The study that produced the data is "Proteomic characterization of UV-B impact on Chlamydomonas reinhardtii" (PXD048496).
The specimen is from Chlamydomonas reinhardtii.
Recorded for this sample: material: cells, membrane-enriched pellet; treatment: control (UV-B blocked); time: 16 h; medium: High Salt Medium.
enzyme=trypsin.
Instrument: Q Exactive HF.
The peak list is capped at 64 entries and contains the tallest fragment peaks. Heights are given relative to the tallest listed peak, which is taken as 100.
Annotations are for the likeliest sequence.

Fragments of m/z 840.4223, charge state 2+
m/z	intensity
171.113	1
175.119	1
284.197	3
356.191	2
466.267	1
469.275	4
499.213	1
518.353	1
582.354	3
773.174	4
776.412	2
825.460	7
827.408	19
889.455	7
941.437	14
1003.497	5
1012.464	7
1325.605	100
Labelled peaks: 175.12 (y1 +R), 827.41 (y7), 941.44 (y8 +N), 1325.61 (y12), 171.11 (b2 +AV), 284.20 (b3 +L), 499.21 (int PSEAN)
Ranked matches:
#1 AVLAPSEANPATGYYR (confidence 90%)
Precursor error: -0.9 ppm
Explained intensity: 76%
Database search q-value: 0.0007
Neutral mass: 1678.830 Da
Residues whose order the peaks leave open: A1-V2, P5-A8, P10-Y15